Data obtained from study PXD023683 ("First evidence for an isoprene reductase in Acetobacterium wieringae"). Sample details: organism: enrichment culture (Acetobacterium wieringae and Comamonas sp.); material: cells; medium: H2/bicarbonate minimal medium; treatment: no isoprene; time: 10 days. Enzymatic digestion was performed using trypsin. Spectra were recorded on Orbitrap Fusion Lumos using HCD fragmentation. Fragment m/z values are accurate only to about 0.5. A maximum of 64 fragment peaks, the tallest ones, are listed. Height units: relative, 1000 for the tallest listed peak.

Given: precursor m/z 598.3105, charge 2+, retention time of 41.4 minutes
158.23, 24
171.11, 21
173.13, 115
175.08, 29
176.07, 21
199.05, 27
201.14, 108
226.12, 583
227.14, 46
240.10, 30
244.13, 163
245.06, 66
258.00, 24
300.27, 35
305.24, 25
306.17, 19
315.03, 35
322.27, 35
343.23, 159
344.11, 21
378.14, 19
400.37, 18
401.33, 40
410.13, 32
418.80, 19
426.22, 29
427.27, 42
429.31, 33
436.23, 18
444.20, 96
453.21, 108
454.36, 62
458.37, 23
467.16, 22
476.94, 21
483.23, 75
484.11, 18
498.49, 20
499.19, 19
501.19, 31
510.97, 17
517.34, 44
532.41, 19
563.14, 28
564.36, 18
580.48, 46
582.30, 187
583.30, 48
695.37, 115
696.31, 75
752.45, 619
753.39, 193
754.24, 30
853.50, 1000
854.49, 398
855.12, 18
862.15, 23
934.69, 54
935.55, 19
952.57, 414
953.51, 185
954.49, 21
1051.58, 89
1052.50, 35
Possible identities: {"(carb)-TVVTGIEMFR": "85%", "another sequence or form": "15%"}
Chemical formula: C52H86N14O16S
Calculated monoisotopic mass: 1194.6067 Da
Precursor mass error: -0.2 ppm
Intensity explained: 77%
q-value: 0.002
Neutral mass: 1194.606 Da
Ion assignments: 175.08 (y1), 226.12 (b2-H2O), 244.13 (b2), 305.24 (y2-NH3), 322.27 (y2), 343.23 (b3), 426.22 (b4-H2O), 444.20 (b4), 453.21 (y3), 476.94 (y8++), 483.23 (b5-H2O), 484.11 (b5-H2O isotope), 501.19 (b5), 582.30 (y4), 583.30 (y4 isotope), 695.37 (y5), 752.45 (y6), 753.39 (y6 isotope), 853.50 (y7), 854.49 (y7 isotope), 952.57 (y8), 953.51 (y8 isotope), 1051.58 (y9), 1052.50 (y9 isotope)